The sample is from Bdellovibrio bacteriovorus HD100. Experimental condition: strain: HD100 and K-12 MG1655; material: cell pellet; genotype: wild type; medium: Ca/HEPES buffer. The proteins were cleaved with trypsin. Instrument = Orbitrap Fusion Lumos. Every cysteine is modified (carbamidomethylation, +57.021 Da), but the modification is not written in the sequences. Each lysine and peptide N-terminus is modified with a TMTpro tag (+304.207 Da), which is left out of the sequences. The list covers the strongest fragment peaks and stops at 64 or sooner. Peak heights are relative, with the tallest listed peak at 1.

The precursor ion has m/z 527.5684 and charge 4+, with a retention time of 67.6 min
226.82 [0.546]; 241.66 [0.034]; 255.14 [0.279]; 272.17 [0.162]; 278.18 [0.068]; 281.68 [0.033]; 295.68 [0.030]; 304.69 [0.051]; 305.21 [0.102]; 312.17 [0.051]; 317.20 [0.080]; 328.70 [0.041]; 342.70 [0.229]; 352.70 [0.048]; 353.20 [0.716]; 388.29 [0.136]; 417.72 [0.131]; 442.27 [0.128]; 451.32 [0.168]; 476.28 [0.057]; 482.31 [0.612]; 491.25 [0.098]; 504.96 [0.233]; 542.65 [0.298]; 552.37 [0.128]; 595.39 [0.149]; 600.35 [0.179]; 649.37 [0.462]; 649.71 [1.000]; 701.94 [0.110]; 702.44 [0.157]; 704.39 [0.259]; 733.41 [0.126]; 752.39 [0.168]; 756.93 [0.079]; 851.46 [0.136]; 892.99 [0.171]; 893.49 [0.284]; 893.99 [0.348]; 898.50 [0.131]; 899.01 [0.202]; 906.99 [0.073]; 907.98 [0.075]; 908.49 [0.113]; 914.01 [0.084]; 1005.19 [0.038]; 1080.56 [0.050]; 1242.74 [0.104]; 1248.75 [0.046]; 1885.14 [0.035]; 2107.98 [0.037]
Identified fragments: 272.17 y2; 482.31 y4; 241.66 y4++; 595.39 y5; 701.94 y9++; 295.68 b2++; 353.20 b3++; 417.72 b4++; 491.25 b5++; 1080.56 b6; 756.93 b7++; 504.96 b7+++; 542.65 b8+++; 255.14 y2-NH3; 305.21 tag ion; 702.44 y9++ 13C
Peptide call: REDEFVKIPLPR (firm)
Modified residues: only the fixed ones | Formula: C84[13C]14H161N21[15N]4O25 | Calculated mass: 2106.2447 Da | Precursor error: -0.1 ppm | Intensity explained: 36% | Bond coverage: 8 of 11 | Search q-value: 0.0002 | Protein: Stress response protein (yhbH, Q6MR69)